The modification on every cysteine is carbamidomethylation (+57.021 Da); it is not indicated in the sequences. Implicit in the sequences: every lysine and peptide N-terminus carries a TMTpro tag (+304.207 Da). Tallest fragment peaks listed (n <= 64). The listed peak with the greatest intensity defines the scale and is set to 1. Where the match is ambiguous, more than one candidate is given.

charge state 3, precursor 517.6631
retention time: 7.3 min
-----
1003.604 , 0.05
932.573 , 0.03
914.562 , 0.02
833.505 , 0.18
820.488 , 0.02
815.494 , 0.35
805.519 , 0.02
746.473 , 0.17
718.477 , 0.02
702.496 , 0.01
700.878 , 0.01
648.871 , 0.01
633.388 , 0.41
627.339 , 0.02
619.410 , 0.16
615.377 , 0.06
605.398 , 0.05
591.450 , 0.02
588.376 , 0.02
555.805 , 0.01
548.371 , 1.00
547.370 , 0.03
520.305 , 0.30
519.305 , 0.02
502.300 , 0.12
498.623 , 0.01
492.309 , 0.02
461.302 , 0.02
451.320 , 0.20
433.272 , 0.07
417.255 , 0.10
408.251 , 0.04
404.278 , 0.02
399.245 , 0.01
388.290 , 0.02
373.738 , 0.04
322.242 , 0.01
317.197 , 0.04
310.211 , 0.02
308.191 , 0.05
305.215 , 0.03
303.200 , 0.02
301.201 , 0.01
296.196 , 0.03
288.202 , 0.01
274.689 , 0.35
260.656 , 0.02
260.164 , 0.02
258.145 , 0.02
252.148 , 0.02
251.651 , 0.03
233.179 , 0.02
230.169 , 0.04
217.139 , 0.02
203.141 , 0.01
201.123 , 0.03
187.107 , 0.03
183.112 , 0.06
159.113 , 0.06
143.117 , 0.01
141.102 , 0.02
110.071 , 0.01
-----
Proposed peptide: QSLLSVAPK
Reliability: almost certain, 99%
Other possibilities: none
PTMs: only the fixed ones; Calculated monoisotopic mass: 1549.9689 Da; Precursor mass error: -0.9 ppm; Intensity explained: 79%; Backbone bonds with an ion: 8 of 8; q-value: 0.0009; Protein match: 4-aminobutyrate aminotransferase, mitochondrial (ABAT, P80404); Residues: 145-153; Neutral mass: 1549.967 Da
Labelled peaks:
-----
1003.604 , 0.05 [b7]
932.573 , 0.03 [b6]
914.562 , 0.02 [b6-H2O]
833.505 , 0.18 [b5]
820.488 , 0.02 [?]
815.494 , 0.35 [b5-H2O]
805.519 , 0.02 [?]
746.473 , 0.17 [b4]
718.477 , 0.02 [y4]
702.496 , 0.01 [?]
700.878 , 0.01 [?]
648.871 , 0.01 [?]
633.388 , 0.41 [b3]
627.339 , 0.02 [?]
619.410 , 0.16 [y3]
615.377 , 0.06 [b3-H2O]
605.398 , 0.05 [a3]
591.450 , 0.02 [?]
588.376 , 0.02 [?]
555.805 , 0.01 [?]
548.371 , 1.00 [y2]
547.370 , 0.03 [?]
520.305 , 0.30 [b2]
519.305 , 0.02 [?]
502.300 , 0.12 [?]
498.623 , 0.01 [?]
492.309 , 0.02 [a2]
461.302 , 0.02 [?]
451.320 , 0.20 [y1]
433.272 , 0.07 [b1]
417.255 , 0.10 [?]
408.251 , 0.04 [?]
404.278 , 0.02 [?]
399.245 , 0.01 [?]
388.290 , 0.02 [?]
373.738 , 0.04 [?]
322.242 , 0.01 [?]
317.197 , 0.04 [?]
310.211 , 0.02 [y3 2+]
308.191 , 0.05 [?]
305.215 , 0.03 [whole tag]
303.200 , 0.02 [?]
301.201 , 0.01 [?]
296.196 , 0.03 [?]
288.202 , 0.01 [?]
274.689 , 0.35 [y2 2+]
260.656 , 0.02 [?]
260.164 , 0.02 [?]
258.145 , 0.02 [internal-SVA]
252.148 , 0.02 [?]
251.651 , 0.03 [?]
233.179 , 0.02 [?]
230.169 , 0.04 [?]
217.139 , 0.02 [?]
203.141 , 0.01 [?]
201.123 , 0.03 [internal-SL]
187.107 , 0.03 [internal-SV]
183.112 , 0.06 [internal-SL-H2O]
159.113 , 0.06 [internal-SV-CO]
143.117 , 0.01 [?]
141.102 , 0.02 [?]
110.071 , 0.01 [?]
-----

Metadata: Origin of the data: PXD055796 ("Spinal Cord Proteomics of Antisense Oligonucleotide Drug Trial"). Source species: Homo sapiens. Recorded for this sample: run type: fraction series; material: spinal cord tissue; extract: high-pH reversed-phase peptide fraction; fraction: 25. Protease: trypsin. Instrument used: Orbitrap Astral. Fragmentation used: HCD.